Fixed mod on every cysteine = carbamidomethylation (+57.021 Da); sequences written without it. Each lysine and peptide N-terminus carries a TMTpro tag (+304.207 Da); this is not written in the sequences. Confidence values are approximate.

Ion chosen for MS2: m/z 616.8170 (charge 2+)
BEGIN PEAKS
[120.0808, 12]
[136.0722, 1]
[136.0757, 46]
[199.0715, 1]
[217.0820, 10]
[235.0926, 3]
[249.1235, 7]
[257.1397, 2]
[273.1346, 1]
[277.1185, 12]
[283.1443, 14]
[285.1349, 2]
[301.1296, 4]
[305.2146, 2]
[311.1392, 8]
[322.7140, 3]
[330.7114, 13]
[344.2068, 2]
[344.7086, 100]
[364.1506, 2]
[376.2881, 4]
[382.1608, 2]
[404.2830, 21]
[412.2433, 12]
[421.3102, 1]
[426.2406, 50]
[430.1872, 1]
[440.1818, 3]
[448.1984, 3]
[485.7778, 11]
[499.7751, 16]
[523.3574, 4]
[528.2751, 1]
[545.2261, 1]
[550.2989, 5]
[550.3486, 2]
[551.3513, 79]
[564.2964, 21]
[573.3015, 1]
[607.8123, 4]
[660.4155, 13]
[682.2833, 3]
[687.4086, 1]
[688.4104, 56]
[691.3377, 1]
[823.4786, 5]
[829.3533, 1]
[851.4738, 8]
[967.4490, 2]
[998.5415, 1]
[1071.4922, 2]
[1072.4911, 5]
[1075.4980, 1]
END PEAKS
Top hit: VFHYFES (confidence 0.99)
Monoisotopic mass: 1231.6198 Da; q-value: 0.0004; Source protein: Focal adhesion kinase 1 (Ptk2, P34152); Protein positions: 39-45; Protein's organism: Mus musculus; Neutral mass: 1231.619 Da; Cleavage: one end was not made by the enzyme; Order taken from the database: none
Ion assignments: y2 (235.0926), y3 (382.1608), y4 (545.2261), y5 (682.2833), y6 (829.3533), b1 (404.2830), b2 (551.3513), b3 (688.4104), b4 (851.4738), b4++ (426.2406), b5 (998.5415), b5++ (499.7751), b6++ (564.2964), y2-H2O (217.0820), y3-H2O (364.1506), a1 (376.2881), a2 (523.3574), a3 (660.4155), a4 (823.4786), p-H2O++ (607.8123), FE-CO internal (249.1235), FH-CO internal (257.1397), HY-CO internal (273.1346), FE internal (277.1185), YF-CO internal (283.1443), FH internal (285.1349), HY internal (301.1296), YF internal (311.1392), YFE internal (440.1818), FHY internal (448.1984), imm F (120.0808), imm Y (136.0757), whole tag (305.2146)

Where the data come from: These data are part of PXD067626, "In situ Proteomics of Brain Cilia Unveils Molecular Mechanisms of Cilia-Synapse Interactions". Sampled organism(s): Mus musculus. Digestion enzyme: trypsin. Precursors were fragmented using HCD.